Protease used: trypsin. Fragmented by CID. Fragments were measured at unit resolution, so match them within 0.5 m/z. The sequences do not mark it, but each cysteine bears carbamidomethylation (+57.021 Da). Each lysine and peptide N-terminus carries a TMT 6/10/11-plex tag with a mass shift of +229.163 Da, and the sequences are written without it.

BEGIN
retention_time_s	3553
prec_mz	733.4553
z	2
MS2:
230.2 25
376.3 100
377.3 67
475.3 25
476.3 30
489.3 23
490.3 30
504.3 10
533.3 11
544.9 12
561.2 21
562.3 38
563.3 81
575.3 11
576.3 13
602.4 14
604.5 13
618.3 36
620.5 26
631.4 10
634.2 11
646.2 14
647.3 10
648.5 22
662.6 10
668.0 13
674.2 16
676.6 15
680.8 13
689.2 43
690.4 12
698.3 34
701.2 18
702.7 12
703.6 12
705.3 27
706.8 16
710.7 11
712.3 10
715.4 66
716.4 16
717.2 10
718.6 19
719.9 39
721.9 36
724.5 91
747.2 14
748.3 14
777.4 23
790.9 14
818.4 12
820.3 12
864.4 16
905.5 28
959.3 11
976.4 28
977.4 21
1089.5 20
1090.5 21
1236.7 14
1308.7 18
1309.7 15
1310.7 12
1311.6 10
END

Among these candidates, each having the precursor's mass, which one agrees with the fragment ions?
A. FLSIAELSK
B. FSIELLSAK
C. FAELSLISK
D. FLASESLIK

Option: D; peptide: FLASESLIK. The matched b and y ions number 10 for A, 7 for B, 9 for C and 16 for D.

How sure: very high, 99%
Peak identities:
376.3: y1
489.3: y2
490.3: b2
533.3: a3
561.2: b3
602.4: y3
689.2: y4
724.5: parent-H2O²⁺
777.4: b5
818.4: y5
864.4: b6
905.5: y6
976.4: y7
1089.5: y8
1090.5: b8